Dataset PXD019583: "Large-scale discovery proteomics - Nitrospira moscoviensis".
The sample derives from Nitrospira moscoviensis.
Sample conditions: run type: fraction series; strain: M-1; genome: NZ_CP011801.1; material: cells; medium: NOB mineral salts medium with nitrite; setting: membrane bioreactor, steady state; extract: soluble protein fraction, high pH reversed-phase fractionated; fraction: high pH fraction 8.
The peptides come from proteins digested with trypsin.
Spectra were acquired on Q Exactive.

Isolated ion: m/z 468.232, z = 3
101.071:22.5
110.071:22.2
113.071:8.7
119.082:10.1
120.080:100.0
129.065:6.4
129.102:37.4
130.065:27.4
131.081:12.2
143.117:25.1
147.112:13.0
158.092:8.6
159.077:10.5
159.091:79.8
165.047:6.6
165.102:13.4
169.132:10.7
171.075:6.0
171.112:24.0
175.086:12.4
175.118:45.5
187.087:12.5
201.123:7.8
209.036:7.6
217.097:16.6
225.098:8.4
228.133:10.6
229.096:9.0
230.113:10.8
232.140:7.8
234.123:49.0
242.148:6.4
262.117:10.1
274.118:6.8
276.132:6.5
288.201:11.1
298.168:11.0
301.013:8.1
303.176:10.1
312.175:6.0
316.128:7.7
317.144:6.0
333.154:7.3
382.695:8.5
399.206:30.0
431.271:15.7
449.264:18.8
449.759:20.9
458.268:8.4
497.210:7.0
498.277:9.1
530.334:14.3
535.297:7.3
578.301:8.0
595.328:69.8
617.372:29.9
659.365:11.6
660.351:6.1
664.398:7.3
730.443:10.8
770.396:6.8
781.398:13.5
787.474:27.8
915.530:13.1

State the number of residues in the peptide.
Number of residues: 12.

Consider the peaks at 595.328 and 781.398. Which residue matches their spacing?
The match is tryptophan (W): gap 186.070, residue mass 186.079.

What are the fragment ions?
175.118 y1
312.175 y2
399.206 y3
498.277 y4
595.328 y5
298.168 y5(2+)
781.398 y6
159.077 b2
158.092 y1-17
578.301 y5-17
382.695 y6-17(2+)
131.081 a2
225.098 internal-SH
230.113 internal-TQ
317.144 internal-STQ
101.071 imm. Q
110.071 imm. H
120.080 imm. F
159.091 imm. W

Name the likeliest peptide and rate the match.
ASTQSFWPVSHR (near certain)
Likely also present: NFAGVQGLSVKAGR (3+, m/z 468.60): y2 232.140, b2 262.117, y3 303.176, b3 333.154, y4 431.271, y6 617.372, y8 787.474, y9 915.530